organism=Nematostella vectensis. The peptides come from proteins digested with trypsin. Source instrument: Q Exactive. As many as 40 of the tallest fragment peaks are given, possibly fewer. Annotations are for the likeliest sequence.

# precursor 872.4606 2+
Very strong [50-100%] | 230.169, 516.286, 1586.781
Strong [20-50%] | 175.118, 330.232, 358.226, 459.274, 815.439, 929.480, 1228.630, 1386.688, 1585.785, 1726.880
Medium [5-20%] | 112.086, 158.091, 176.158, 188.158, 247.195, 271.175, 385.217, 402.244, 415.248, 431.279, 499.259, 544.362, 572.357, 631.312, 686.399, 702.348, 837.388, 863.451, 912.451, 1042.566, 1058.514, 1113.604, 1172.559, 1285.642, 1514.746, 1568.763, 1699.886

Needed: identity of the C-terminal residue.
R, that is, arginine.

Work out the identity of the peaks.
175.118 → y1
402.244 → y4
516.286 → y5
631.312 → y6
702.348 → y7
1058.514 → y10
1172.559 → y11
1285.642 → y12
1386.688 → y13
358.226 → b1
459.274 → b2
572.357 → b3
686.399 → b4
815.439 → b5
929.480 → b6
1042.566 → b7
1113.604 → b8
1228.630 → b9
158.091 → y1-NH3
271.175 → y2-NH3
385.217 → y4-NH3
499.259 → y5-NH3
912.451 → b6-NH3
330.232 → a1
431.279 → a2
544.362 → a3
863.451 → parent-H2O^2
112.086 → R-NH3 immonium
230.169 → cleaved tag

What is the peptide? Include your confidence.
[TMT6plex]-QTLNENIADNGGLR
Estimated confidence: 99%

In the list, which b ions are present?
b1, b2, b3, b4, b5, b6, b7, b8 and b9.

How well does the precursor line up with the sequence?
Calc. m/z 872.4630, error -2.7 ppm.

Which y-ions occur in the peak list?
y1, y4, y5, y6, y7, y10, y11, y12 and y13.

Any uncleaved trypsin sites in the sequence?
No site was missed.